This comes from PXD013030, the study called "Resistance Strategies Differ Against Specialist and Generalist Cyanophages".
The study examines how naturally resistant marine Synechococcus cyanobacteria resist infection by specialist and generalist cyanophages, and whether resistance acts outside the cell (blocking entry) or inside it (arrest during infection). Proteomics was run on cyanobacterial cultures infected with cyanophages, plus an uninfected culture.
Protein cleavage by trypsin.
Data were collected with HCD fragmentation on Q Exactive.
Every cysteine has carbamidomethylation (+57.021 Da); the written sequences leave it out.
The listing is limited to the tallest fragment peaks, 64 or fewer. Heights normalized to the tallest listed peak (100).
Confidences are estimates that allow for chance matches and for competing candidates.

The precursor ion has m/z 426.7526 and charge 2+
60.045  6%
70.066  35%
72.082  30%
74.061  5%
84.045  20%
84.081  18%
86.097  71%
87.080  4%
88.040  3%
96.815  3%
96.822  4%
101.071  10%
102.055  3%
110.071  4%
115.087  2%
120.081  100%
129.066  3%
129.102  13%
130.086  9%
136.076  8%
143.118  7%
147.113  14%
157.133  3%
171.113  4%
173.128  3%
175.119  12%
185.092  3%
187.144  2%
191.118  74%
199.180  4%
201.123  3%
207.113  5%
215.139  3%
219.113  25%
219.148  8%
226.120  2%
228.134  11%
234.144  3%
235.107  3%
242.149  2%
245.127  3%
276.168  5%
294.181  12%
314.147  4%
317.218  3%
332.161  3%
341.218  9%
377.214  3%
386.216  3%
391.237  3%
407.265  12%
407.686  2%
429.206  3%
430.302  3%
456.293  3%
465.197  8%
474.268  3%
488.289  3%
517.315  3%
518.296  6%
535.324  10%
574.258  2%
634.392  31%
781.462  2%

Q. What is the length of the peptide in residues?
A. A total of 7 residues.

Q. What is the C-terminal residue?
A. K = lysine.

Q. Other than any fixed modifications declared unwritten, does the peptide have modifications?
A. Nope.

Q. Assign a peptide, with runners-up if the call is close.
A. {"AFVQLFK": "firm"}

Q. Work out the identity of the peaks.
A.
ion	m/z
y1 +K	147.11
y2 +F	294.18
y3 +L	407.27
y4 +Q	535.32
y5 +V	634.39
y6 +F	781.46
y6++	391.24
b2 +AF	219.11
y1-H2O	129.10
y1-NH3	130.09
y4-H2O	517.32
y4-NH3	518.30
a2	191.12
int VQ	228.13
int QL	242.15
int VQL	341.22
int FVQL	488.29
imm. V	72.08
imm. Q-NH3	84.05
imm. K-NH3	84.08
imm. L/I	86.10
imm. Q	101.07
imm. F	120.08

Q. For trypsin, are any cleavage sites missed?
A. No missed sites.

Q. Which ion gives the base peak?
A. Identity of m/z 120.081: imm. F - the immonium ion of phenylalanine.